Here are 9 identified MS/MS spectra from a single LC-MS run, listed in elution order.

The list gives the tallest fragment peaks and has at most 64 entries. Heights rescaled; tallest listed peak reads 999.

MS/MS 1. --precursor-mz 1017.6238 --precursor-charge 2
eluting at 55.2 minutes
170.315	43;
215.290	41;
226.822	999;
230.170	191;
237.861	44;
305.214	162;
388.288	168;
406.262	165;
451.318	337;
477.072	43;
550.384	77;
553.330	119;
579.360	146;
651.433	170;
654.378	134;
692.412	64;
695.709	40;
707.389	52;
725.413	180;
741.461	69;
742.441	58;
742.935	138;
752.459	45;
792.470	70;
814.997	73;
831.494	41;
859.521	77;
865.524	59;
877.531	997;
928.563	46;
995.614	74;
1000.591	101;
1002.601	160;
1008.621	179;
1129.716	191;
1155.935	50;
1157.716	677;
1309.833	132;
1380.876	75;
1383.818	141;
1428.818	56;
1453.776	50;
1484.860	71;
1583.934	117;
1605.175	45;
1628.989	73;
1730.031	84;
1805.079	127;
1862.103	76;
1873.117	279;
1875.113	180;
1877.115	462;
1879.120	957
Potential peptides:
#1 [TMTpro]-TFTAK[TMTpro]PETVK[TMTpro] (99%)
Assigned peaks: 877.531: y5, 1157.716: b5, 451.318: y1, 1129.716: a5, 725.413: b4, 1008.621: precursor-H2O 2+, 651.433: y3, 406.262: b1, 305.214: tag ion, 579.360: b5 2+, 1383.818: b7, 742.935: b8 2+, 654.378: b3, 1309.833: y6, 553.330: b2, 1583.934: b9, 859.521: y5-H2O, 550.384: y2, 1380.876: y7, 814.997: y9 2+, 1628.989: y9, 1484.860: b8, 792.470: b9 2+, 741.461: y8 2+, 692.412: b7 2+, 752.459: internal-FTAK[TMTpro]

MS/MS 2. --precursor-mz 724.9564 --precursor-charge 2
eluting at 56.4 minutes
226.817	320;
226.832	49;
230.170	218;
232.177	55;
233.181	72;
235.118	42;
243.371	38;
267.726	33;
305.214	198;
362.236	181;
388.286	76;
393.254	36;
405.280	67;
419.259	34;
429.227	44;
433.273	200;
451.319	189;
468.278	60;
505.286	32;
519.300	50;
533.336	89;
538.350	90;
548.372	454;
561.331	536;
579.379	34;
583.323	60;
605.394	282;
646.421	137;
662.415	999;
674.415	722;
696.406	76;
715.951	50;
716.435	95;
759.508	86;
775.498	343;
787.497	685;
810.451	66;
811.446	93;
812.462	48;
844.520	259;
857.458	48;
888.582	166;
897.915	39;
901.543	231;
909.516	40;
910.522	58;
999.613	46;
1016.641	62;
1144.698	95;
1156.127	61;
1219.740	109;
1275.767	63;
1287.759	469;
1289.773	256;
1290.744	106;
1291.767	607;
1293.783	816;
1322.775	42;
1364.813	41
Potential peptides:
#1 [TMTpro]-GAQLIGGPK[TMTpro] (99%)
Assigned peaks: 662.415: y4, 674.415: b4, 787.497: b5, 561.331: b3, 548.372: y2, 775.498: y5, 605.394: y3, 844.520: b6, 901.543: b7, 433.273: b2, 305.214: tag ion, 451.319: y1, 362.236: b1, 888.582: y6, 646.421: a4, 533.336: a3, 759.508: a5, 405.280: a2, 1016.641: y7, 715.951: precursor-H2O 2+, 999.613: y7-NH3

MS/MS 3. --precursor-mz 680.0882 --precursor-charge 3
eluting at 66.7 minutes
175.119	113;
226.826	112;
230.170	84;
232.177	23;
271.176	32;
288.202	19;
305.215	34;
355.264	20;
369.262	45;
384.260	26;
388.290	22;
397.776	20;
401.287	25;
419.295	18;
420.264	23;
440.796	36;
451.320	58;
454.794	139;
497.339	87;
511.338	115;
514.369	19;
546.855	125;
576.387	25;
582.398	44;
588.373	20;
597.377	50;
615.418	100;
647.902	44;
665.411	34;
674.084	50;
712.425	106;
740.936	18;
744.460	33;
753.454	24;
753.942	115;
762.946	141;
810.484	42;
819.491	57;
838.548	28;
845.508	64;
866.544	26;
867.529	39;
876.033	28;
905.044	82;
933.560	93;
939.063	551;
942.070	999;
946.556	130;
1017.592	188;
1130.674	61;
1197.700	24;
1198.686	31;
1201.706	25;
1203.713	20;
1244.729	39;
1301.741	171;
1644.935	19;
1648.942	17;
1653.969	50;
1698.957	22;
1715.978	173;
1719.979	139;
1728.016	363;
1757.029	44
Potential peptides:
#1 [TMTpro]-K[TMTpro]GNIATTETLLIR (99%)
Assigned peaks: 1017.592: y9, 1301.741: y12, 762.946: b9 2+, 454.794: b3 2+, 946.556: y8, 546.855: b5 2+, 753.942: b9-H2O 2+, 511.338: b4 2+, 175.119: y1, 712.425: b8 2+, 615.418: y5, 497.339: y4-NH3, 845.508: y7, 1130.674: y10, 819.491: b10 2+, 597.377: b6 2+, 674.084: precursor-H2O 3+, 369.262: b1 2+, 647.902: b7 2+, 810.484: b10-H2O 2+, 1244.729: y11, 305.215: tag ion, 744.460: y6, 271.176: y2-NH3, 876.033: b11 2+, 384.260: y3-NH3, 401.287: y3, 397.776: b2 2+, 588.373: b6-H2O 2+, 514.369: y4, 288.202: y2

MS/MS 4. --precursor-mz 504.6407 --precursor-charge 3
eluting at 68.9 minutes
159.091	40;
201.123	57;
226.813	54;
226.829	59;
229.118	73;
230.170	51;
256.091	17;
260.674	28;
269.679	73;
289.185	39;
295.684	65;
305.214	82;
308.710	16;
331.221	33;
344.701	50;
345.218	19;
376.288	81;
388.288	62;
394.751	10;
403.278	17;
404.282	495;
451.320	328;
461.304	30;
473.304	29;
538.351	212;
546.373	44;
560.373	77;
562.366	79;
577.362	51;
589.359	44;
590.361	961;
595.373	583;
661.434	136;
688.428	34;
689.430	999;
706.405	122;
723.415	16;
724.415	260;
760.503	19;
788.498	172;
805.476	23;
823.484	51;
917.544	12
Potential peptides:
#1 [TMTpro]-VWVVEGSK[TMTpro] (99%)
Assigned peaks: 689.430: b3, 590.361: b2, 595.373: y3, 404.282: b1, 451.320: y1, 724.415: y4, 538.351: y2, 788.498: b4, 661.434: a3, 706.405: y4-H2O, 305.214: tag ion, 376.288: a1, 562.366: a2, 229.118: internal-VE, 269.679: y2 2+, 201.123: internal-VE-CO, 577.362: y3-H2O, 823.484: y5, 159.091: imm(W), 289.185: y3-H2O 2+, 260.674: y2-H2O 2+, 805.476: y5-H2O, 760.503: a4, 917.544: b5

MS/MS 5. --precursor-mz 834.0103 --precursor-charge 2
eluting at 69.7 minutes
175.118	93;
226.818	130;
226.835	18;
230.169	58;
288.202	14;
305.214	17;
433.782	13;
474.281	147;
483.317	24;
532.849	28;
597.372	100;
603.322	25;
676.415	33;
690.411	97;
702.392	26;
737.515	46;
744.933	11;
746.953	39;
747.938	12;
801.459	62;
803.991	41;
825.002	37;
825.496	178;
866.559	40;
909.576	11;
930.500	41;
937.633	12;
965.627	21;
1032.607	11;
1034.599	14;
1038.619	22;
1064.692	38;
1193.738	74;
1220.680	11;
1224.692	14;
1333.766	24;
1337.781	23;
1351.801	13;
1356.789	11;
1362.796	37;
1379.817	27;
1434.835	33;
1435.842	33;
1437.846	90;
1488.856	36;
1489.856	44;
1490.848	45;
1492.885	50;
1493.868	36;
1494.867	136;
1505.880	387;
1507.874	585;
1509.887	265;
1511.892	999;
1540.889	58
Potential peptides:
#1 [TMTpro]-K[TMTpro]EVVEWLR (99%)
Assigned peaks: 825.496: precursor-NH3 2+, 474.281: y3, 597.372: b5 2+, 690.411: b6 2+, 175.118: y1, 1193.738: b5, 801.459: y6, 1492.885: b7, 737.515: b1, 930.500: y7, 866.559: b2, 746.953: b7 2+, 1064.692: b4, 1362.796: b6-NH3, 825.002: precursor-H2O 2+, 532.849: b4 2+, 1379.817: b6, 702.392: y5, 603.322: y4, 965.627: b3, 305.214: tag ion, 288.202: y2, 937.633: a3

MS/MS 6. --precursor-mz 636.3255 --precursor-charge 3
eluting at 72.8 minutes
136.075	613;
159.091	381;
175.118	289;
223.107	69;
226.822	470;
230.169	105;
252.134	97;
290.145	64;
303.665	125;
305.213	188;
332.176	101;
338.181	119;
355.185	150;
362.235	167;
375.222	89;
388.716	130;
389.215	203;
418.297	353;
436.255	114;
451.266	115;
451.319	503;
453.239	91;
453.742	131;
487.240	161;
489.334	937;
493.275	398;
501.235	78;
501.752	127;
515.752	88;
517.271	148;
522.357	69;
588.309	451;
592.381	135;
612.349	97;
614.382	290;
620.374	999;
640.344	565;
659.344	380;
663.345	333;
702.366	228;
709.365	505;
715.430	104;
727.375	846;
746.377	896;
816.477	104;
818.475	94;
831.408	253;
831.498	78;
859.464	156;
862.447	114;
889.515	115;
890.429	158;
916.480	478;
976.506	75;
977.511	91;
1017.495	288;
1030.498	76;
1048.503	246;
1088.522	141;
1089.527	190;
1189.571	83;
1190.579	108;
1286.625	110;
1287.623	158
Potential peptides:
#1 [TMTpro]-GMFSYTGLSAAQVDR (99%)
Assigned peaks: 746.377: y7, 727.375: b4, 136.075: imm(Y), 640.344: b3, 709.365: b4-H2O, 916.480: y9, 588.309: y5, 493.275: b2, 659.344: y6, 175.118: y1, 1048.503: b7, 389.215: y3, 305.213: tag ion, 362.235: b1, 859.464: y8, 517.271: y4, 612.349: a3, 1030.498: b7-H2O, 290.145: y2
Probably mixed in: [TMTpro]-IAMPTAWENHIYR [z=3] - 338.181: y2, 451.266: y3, 489.334: b2, 620.374: b3, 702.366: y5, 818.475: b5, 831.408: y6, 889.515: b6, 1088.522: y8, 1189.571: y9, 1286.625: y10

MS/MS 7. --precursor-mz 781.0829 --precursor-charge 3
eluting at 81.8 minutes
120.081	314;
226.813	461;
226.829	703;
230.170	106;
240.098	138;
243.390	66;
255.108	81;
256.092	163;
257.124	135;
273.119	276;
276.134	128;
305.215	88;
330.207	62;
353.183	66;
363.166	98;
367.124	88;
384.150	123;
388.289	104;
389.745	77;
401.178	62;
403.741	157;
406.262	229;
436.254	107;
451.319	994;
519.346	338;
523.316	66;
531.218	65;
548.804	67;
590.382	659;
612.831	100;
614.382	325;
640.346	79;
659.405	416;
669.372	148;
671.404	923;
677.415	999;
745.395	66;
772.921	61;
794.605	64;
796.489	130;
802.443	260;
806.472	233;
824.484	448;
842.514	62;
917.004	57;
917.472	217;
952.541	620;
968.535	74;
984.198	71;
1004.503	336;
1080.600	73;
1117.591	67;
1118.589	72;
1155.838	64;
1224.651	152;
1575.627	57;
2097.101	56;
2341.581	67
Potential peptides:
#1 [TMTpro]-TIASFQQQLSDM[Oxidation]GYK[TMTpro] (99%)
Assigned peaks: 677.415: b4, 451.319: y1, 671.404: y3, 590.382: b3, 952.541: b6, 824.484: b5, 659.405: b4-H2O, 519.346: b2, 614.382: y2, 120.081: imm(F), 806.472: b5-H2O, 406.262: b1, 257.124: internal-QQ, 796.489: a5, 276.134: internal-FQ, 363.166: internal-SFQ, 305.215: tag ion, 1080.600: b7

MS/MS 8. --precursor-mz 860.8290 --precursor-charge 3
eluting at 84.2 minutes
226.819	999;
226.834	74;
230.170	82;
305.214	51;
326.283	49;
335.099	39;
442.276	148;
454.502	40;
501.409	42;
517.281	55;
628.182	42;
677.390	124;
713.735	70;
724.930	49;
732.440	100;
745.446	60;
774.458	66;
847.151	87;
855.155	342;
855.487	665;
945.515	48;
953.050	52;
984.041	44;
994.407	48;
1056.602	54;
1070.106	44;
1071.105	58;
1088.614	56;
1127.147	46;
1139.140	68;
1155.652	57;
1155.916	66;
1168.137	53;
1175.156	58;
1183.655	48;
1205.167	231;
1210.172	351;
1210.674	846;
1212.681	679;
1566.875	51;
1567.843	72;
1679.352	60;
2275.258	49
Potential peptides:
#1 [TMTpro]-TRDNEIVAK[TMTpro]LFNELGPR (90%)
Assigned peaks: 855.487: precursor-NH3 3+ 13C, 855.155: precursor-NH3 3+, 442.276: y4, 677.390: b3, 774.458: y11 2+, 517.281: b6 2+, 305.214: tag ion, 724.930: y10 2+, 945.515: y8, 1070.106: b13 2+

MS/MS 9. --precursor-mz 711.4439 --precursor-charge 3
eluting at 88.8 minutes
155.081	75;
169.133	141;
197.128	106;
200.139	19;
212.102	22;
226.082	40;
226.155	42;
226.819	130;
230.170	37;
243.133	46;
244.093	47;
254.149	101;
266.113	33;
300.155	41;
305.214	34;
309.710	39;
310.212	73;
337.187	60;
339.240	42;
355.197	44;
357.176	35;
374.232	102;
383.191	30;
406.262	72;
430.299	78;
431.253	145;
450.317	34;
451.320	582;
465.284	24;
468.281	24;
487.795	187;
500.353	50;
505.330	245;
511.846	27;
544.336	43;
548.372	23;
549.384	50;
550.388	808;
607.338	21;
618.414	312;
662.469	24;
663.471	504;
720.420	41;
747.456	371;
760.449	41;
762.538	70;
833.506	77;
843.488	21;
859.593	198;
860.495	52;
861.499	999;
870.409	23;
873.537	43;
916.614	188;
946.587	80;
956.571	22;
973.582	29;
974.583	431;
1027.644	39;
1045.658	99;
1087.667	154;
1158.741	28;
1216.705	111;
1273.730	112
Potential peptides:
#1 [TMTpro]-TVLENIIEGPVIVK[TMTpro] (99%)
Assigned peaks: 861.499: b5, 550.388: y2, 451.320: y1, 663.471: y3, 974.583: b6, 747.456: b4, 618.414: b3, 505.330: b2, 859.593: y5, 916.614: y6, 1087.667: b7, 169.133: internal-PV-CO, 1273.730: b9, 1216.705: b8, 197.128: internal-PV, 254.149: internal-GPV, 1045.658: y7, 946.587: a6, 430.299: y5 2+, 833.506: a5, 155.081: internal-GP, 310.212: internal-PVI, 406.262: b1, 762.538: y4, 244.093: internal-EN, 243.133: internal-LE, 300.155: internal-IEG, 226.082: internal-EN-H2O, 1027.644: y7-H2O, 357.176: internal-LEN, 305.214: tag ion, 383.191: internal-EGPV, 1158.741: y8, 956.571: b6-H2O, 843.488: b5-H2O

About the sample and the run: The proteins were cleaved with trypsin. The mass spectrometer used for acquisition was Orbitrap Fusion Lumos.